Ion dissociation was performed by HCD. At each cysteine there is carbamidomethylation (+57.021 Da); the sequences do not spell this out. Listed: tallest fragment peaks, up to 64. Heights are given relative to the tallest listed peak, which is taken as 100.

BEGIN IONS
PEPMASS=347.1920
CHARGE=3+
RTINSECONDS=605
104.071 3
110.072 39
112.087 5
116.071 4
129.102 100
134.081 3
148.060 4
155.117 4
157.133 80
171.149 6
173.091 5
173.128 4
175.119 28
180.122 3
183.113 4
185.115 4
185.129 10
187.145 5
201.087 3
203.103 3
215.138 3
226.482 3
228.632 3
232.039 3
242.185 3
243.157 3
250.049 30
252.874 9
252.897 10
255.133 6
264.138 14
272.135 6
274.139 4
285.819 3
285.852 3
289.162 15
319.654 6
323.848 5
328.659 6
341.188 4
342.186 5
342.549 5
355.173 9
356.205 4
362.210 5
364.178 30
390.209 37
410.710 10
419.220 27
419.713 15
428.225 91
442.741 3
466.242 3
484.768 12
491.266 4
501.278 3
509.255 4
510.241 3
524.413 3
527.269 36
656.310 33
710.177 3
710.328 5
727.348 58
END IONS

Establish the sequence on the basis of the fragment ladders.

The 3+ precursor at m/z 347.1920 corresponds to a neutral mass of 1038.554 Da.

y ladder as read from the C-terminus, with water plus a proton (19.018) as the base:
y1 175.119: +156.101 = R
y2 289.162: +114.043 = N
y3 390.209: +101.047 = T
y4 527.269: +137.060 = H
y5 656.310: +129.041 = E
y6 727.348: +71.038 = A
From the last y ion to the whole peptide (MH+): 312.21 = perhaps R + R

Combined: (312.21 Da)AEHTNR. These steps give only the mass of each gap.

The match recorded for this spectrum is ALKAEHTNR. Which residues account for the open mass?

312.21 Da is ALK, whose residues add up to 312.216.
Its calculated mass is 1038.557 Da, and the precursor gives 1038.554.

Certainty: 99%
Peak identities: 110.072 is imm H | 112.087 is imm R-NH3 | 157.133 is a2 | 173.091 is AE-CO internal | 175.119 is y1 | 185.129 is b2 | 201.087 is AE internal | 242.185 is LK internal | 255.133 is y4-H2O++ | 264.138 is y4++ | 272.135 is y2-NH3 | 285.819 is y7+++ | 289.162 is y2 | 319.654 is y5-H2O++ | 328.659 is y5++ | 341.188 is prec-H2O+++ | 355.173 is y6-H2O++ | 364.178 is y6++ | 390.209 is y3 | 419.220 is y7-H2O++ | 419.713 is y7-NH3++ | 428.225 is y7++ | 466.242 is KAEH internal | 484.768 is y8++ | 509.255 is y4-H2O | 510.241 is y4-NH3 | 527.269 is y4 | 656.310 is y5 | 710.328 is y6-NH3 | 727.348 is y6